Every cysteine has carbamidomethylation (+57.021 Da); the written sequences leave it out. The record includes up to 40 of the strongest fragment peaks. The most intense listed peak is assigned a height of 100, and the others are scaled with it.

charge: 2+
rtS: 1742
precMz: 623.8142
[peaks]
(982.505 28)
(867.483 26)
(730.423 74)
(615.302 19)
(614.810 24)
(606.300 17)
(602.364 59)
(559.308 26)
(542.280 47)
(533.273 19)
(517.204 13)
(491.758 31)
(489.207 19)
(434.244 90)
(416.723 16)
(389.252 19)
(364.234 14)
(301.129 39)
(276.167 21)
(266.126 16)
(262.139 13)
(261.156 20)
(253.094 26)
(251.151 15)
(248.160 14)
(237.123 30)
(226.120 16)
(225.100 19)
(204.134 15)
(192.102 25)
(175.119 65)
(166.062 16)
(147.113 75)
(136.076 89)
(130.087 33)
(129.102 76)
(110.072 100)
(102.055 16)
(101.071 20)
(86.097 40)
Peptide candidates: {"YTDHQNVLTR": 0.99}
Formula: C53H83N17O18
Calculated mass: 1245.6102 Da
Error: +2.9 ppm
Share of listed intensity explained: 67%
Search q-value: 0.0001
Protein: Protein containing ALS2cr12 (ALS2CR12) signature (pals-28, Q17468)
Residues: 123-132
Taxon: Caenorhabditis elegans
Measured neutral mass: 1245.614 Da
Order not fixed by the main ion series: N6-V7
Ion assignments:
* 175.119 = y1
* 276.167 = y2
* 389.252 = y3
* 602.364 = y5
* 730.423 = y6
* 867.483 = y7
* 434.244 = y7^2
* 982.505 = y8
* 491.758 = y8^2
* 542.280 = y9^2
* 517.204 = b4
* 533.273 = y9-H2O^2
* 237.123 = a2
* 489.207 = a4
* 614.810 = precursor-H2O^2
* 615.302 = precursor-NH3^2
* 225.100 = DH-CO internal
* 253.094 = DH internal
* 266.126 = HQ internal
* 86.097 = Imm-L/I
* 101.071 = Imm-Q
* 110.072 = Imm-H
* 136.076 = Imm-Y

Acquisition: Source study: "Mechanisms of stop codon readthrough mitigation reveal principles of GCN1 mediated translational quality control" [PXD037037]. Species listed for the study: Caenorhabditis elegans and Homo sapiens. Digestion protease: trypsin. Spectra were recorded on Q Exactive HF using HCD fragmentation.